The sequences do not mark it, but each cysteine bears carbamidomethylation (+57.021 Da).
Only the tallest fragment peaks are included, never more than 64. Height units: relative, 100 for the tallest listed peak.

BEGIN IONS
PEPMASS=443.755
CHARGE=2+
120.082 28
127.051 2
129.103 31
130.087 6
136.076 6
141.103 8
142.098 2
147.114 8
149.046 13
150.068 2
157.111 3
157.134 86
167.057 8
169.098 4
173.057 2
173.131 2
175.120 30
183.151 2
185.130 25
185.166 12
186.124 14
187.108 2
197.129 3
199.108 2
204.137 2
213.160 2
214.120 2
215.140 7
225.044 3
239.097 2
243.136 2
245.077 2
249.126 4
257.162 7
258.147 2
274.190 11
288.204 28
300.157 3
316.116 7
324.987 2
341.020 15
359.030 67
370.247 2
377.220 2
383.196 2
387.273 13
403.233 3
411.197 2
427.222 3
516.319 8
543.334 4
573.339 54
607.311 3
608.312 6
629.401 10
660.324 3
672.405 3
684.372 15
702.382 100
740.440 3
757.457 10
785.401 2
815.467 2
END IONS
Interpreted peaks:
175.120 → y1 +R
274.190 → y2 +V
387.273 → y3 +I
516.319 → y4 +E
573.339 → y5 +G
702.382 → y6 +E
815.467 → y7 +L
185.130 → b2 +AL
157.111 → y1-H2O
257.162 → y2-NH3
370.247 → y3-NH3
684.372 → y6-H2O
157.134 → a2
185.166 → int. IV-CO
213.160 → int. IV
215.140 → int. LE-CO
243.136 → int. LE
300.157 → int. LEG
316.116 → int. EGE
Hits: {"ALEGEIVR": "high"}
Elemental formula: C38H67N11O13
Theoretical neutral mass: 885.4920 Da
Matched intensity: 54%
Bond coverage: 7 of 7
Source protein: AP-4 complex subunit sigma (At2g19790, O82201)
Organism: Arabidopsis thaliana
Precursor neutral mass: 885.495 Da
Order not fixed by the main ion series: none

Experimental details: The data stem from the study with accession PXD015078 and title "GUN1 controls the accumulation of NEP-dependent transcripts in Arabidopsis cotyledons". The sample was sourced from Arabidopsis thaliana. Sample details: strain: Col-0; genotype: wild type; material: seedlings (cotyledons); treatment: lincomycin; time: 6 days after sowing; extract: soluble protein fraction. Proteins were proteolysed with trypsin. Run on Q Exactive.